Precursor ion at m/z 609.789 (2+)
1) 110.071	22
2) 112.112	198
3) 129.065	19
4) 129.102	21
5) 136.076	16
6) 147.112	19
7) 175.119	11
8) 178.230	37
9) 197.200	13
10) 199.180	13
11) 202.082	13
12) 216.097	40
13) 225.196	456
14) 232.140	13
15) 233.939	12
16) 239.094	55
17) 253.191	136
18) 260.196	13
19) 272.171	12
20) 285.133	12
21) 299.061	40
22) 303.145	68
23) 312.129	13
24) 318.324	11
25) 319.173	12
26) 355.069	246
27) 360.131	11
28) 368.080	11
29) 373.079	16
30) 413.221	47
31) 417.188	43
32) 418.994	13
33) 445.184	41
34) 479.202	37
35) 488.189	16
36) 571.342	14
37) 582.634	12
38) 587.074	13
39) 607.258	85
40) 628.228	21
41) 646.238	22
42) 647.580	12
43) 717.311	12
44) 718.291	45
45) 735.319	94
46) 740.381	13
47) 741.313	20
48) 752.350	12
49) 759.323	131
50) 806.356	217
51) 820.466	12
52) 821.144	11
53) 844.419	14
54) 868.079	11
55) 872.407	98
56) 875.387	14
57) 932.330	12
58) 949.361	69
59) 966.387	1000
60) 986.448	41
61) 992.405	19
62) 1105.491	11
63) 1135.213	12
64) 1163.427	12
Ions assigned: 175.119 (y1) | 232.140 (y2) | 319.173 (y3) | 479.202 (y4) | 607.258 (y5) | 735.319 (y6) | 806.356 (y7) | 966.387 (y8) | 253.191 (b2) | 413.221 (b3) | 740.381 (b6) | 717.311 (y6-H2O) | 718.291 (y6-NH3) | 949.361 (y8-NH3) | 112.112 (a1) | 225.196 (a2) | 360.131 (internal C[Carbamidomethyl]AQ) | 488.189 (internal C[Carbamidomethyl]AQQ)
Top hit: [Delta:H(2)C(2)]-IIC[Carbamidomethyl]AQQC[Carbamidomethyl]SGR (weak)
Observed mass: 1217.563 Da

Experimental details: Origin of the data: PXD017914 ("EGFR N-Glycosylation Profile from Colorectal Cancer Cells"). The sample was taken from Homo sapiens. EGFR immunoprecipitation, SDS-PAGE, excision of ~170 kDa band, reduction/alkylation, in-gel trypsin digestion; C18 nano-LC on Orbitrap Fusion Lumos, DDA top-10 HCD with HexNAc oxonium ion (m/z 204.087) product-ion-triggered HCD/CID scans. Sample conditions: material: EGFR immunoprecipitate from colorectal cancer cells (in-gel digest); extract: EGFR immunoprecipitation, ~170 kDa gel band. Digestion was done with trypsin. These are HCD spectra.